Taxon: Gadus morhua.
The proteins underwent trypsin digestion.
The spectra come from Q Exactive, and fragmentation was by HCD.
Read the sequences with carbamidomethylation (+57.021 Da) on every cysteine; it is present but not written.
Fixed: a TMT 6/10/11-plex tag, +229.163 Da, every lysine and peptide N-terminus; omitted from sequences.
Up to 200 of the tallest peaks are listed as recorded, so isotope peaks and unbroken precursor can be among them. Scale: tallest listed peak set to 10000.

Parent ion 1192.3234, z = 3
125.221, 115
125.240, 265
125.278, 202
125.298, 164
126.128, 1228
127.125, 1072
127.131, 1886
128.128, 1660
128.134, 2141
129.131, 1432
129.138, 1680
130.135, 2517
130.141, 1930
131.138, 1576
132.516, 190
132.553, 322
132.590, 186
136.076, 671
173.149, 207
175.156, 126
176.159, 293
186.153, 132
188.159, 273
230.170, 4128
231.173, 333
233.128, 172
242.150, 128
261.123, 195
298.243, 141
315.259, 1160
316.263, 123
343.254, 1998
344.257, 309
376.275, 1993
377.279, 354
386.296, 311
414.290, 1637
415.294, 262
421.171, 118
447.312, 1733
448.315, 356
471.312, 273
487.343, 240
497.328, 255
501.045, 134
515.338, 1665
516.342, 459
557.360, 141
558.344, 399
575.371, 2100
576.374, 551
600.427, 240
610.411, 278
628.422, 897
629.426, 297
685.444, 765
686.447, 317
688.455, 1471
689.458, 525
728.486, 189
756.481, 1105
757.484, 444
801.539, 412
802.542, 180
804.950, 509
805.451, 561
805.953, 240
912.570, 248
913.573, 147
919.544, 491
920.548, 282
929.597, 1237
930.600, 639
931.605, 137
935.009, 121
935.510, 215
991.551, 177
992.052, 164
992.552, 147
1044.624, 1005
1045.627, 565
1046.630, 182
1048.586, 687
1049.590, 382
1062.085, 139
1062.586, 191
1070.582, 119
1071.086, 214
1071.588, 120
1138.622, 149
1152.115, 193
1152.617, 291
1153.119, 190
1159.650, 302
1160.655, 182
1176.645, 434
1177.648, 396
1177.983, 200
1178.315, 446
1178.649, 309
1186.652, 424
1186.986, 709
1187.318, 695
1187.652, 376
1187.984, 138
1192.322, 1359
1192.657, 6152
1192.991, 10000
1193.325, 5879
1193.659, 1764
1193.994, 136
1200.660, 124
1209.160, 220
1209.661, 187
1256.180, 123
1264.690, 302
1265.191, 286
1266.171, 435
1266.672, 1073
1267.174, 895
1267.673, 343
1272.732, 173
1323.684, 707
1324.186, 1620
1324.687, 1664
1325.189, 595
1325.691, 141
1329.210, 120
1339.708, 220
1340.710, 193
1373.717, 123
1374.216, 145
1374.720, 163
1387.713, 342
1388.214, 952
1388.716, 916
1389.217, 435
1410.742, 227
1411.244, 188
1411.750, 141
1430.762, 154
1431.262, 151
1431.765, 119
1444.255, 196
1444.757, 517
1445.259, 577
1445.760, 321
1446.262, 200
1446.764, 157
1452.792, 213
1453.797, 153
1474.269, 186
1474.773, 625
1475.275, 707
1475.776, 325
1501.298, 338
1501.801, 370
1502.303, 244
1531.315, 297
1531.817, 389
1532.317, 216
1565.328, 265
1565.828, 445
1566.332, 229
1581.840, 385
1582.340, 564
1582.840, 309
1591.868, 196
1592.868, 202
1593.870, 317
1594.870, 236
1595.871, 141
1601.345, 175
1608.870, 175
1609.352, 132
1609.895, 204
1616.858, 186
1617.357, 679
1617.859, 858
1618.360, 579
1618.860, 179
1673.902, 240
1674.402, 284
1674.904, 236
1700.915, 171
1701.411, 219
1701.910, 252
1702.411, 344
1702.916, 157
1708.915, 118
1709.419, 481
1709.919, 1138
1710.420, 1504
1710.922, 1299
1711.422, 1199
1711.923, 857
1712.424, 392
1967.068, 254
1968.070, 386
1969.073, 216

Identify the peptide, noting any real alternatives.
LATLGAYEQYLRPYIGTYLDDQIIQAK [99%]

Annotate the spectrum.
230.170 cleaved tag, 130.135 reporter, 128.134 reporter, 575.371 y3, 343.254 b1, 376.275 y1, 130.141 reporter, 127.131 reporter, 447.312 y2, 129.138 reporter, 515.338 b3, 1324.687 b21++ iso2, 128.128 reporter, 414.290 b2, 1324.186 b21++ iso1, 131.138 reporter, 688.455 y4, 129.131 reporter, 1192.322 parent+++, 929.597 y6, 126.128 reporter, 315.259 a1, 756.481 b6, 1266.672 b20++ iso1, 127.125 reporter, 1044.624 y7, 1388.214 b22++ iso1, 1388.716 b22++ iso2, 628.422 b4, 1267.174 b20++ iso2, 1617.859 y26++ iso2, 685.444 b5, 1186.986 parent-NH3+++ iso1, 1323.684 b21++, 1475.275 y23++ iso2, 1187.318 parent-NH3+++ iso2, 1048.586 b8, 1617.357 y26++ iso1, 136.076 immonium Y, 930.600 y6 iso1, 1474.773 y23++ iso1, 1325.189 b21++ iso3, 1618.360 y26++ iso3, 1445.259 b23++ iso2, 1045.627 y7 iso1, 805.451 b12++ iso1, 576.374 y3 iso1, 689.458 y4 iso1, 1444.757 b23++ iso1, 804.950 b12++, 919.544 b7, 516.342 b3 iso1, 757.484 b6 iso1, 1266.171 b20++, 1389.217 b22++ iso3, 1176.645 b9, 1186.652 parent-NH3+++, 801.539 y5, 558.344 y3-NH3, 1177.648 b9 iso1, 1968.070 y15 iso1, 1049.590 b8 iso1, 1187.652 parent-NH3+++ iso3, 448.315 y2 iso1, 377.279 y1 iso1, 1267.673 b20++ iso3, 1387.713 b22++, 231.173 cleaved tag iso1, 1475.776 y23++ iso3, 1445.760 b23++ iso3, 686.447 b5 iso1, 1593.870 y12, 386.296 a2, 1178.649 b9 iso2, 344.257 b1 iso1, 1159.650 y8, 629.426 b4 iso1, 1152.617 b18++ iso1, 920.548 b7 iso1, 610.411 b4-H2O, 415.294 b2 iso1, 497.328 b3-H2O, 1967.068 y15, 912.570 y6-NH3, 600.427 a4, 487.343 a3, 805.953 b12++ iso2, 1594.870 y12 iso1, 1339.708 b10, 1969.073 y15 iso2, 935.510 y14++, 1071.086 b17++ iso1, 1452.792 b11, 1592.868 b12-NH3 iso1, 1444.255 b23++, 1591.868 b12-NH3, 261.123 internal PY, 1152.115 b18++, 1340.710 b10 iso1, 1062.586 y16++ iso1, 1153.119 b18++ iso2, 728.486 a6, 1474.269 y23++, 1616.858 y26++, 1046.630 y7 iso2, 1160.655 y8 iso1, 802.542 y5 iso1, 991.551 b15++, 1272.732 y9, 233.128 internal PY-CO, 992.052 b15++ iso1, 1453.797 b11 iso1, 913.573 y6-NH3 iso1, 992.552 b15++ iso2, 557.360 y3-H2O, 1595.871 y12 iso2, 1062.085 y16++, 931.605 y6 iso2, 242.150 internal QI, 316.263 a1 iso1, 935.009 b14++, 1071.588 b17++ iso2, 1070.582 b17++, 421.171 internal YEQ